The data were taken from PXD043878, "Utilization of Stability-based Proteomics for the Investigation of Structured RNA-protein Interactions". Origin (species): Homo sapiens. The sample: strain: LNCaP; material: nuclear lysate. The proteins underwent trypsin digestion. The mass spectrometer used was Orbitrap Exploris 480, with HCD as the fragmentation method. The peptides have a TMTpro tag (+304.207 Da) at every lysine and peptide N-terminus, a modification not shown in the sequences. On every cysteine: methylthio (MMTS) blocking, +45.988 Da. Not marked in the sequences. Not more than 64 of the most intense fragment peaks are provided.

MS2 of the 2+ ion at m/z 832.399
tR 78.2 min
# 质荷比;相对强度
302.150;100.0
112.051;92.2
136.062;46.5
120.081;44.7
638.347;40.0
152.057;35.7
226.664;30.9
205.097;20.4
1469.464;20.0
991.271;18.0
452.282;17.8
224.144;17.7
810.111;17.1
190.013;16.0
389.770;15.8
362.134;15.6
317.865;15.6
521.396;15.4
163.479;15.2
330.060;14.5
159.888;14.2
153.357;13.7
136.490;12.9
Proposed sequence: FEGPYTDFTPW (prob. 70%) or anything else (prob. 30%)
Ions assigned: 120.081 -> immonium F, 205.097 -> y_1, 302.150 -> y_2, 452.282 -> b_1, 638.347 -> b_3